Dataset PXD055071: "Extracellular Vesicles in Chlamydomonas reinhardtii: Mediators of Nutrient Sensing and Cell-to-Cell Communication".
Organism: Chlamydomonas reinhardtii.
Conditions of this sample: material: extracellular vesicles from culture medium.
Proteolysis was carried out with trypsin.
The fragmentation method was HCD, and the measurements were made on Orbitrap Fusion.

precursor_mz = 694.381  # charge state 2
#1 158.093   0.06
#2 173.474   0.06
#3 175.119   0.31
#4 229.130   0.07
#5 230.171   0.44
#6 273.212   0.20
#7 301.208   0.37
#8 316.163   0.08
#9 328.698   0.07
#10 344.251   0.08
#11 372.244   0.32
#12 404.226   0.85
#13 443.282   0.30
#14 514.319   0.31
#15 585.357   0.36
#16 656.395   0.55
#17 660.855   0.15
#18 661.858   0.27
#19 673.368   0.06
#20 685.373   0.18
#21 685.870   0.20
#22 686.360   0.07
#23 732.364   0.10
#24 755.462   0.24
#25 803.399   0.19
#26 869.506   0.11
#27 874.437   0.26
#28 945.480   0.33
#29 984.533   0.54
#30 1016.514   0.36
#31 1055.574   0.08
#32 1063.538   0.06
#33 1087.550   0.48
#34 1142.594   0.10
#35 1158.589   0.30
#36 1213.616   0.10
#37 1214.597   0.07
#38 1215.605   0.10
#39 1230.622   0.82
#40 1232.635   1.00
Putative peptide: [+229.1629]-AAAAAAVNDASAR - 0.99
Modifications: a TMT 6/10/11-plex tag on the N-terminus
Explained intensity: 70%
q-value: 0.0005
Protein's organism: Chlamydomonas reinhardtii
Measured neutral mass: 1386.747 Da
Annotated peaks: 158.09 (y1-NH3); 175.12 (y1); 229.13 (y2-NH3); 230.17 (intact tag); 273.21 (a1); 301.21 (b1); 316.16 (y3-NH3); 344.25 (a2); 372.24 (b2); 404.23 (y4); 443.28 (b3); 514.32 (b4); 585.36 (b5); 656.40 (b6); 685.37 (prec-H2O++); 685.87 (prec-NH3++); 732.36 (y7); 755.46 (b7); 803.40 (y8); 869.51 (b8); 874.44 (y9); 945.48 (y10); 984.53 (b9); 1016.51 (y11); 1055.57 (b10); 1087.55 (y12); 1142.59 (b11)